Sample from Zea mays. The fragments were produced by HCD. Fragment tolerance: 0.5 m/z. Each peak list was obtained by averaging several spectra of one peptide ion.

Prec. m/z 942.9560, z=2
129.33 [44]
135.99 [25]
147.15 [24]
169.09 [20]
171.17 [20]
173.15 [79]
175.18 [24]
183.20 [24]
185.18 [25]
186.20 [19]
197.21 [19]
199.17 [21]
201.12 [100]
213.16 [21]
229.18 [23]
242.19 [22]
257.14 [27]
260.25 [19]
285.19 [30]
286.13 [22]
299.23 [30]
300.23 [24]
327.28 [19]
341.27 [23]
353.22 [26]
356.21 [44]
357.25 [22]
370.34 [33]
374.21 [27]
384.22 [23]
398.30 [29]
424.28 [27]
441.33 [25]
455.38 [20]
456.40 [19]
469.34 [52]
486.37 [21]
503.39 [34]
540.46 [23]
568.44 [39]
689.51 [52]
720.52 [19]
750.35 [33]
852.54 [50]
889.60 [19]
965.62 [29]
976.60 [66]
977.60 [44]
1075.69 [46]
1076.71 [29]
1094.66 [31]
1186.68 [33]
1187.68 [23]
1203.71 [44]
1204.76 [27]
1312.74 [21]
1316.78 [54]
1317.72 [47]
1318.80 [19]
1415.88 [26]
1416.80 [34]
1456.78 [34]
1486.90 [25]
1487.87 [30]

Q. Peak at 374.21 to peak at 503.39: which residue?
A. Spacing 129.18 -> glutamate (E), residue mass 129.04.

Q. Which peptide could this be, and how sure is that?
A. SLVEGSSMELYWENLK 0.99

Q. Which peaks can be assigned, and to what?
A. y1 (147.15); y2 (260.25); y3 (374.21); y4 (503.39); y5 (689.51); y6 (852.54); y7 (965.62); y8 (1094.66); y10 (1312.74); y12 (1456.78); b2 (201.12); b3 (300.23); b5 (486.37); y2-H2O (242.19); b2-H2O (183.20); a2 (173.15)

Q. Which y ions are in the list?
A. y1, y2, y3, y4, y5, y6, y7, y8, y10 and y12.

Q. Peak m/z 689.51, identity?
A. Identity of m/z 689.51: y5 - the last 5 residues (WENLK), charge 1+.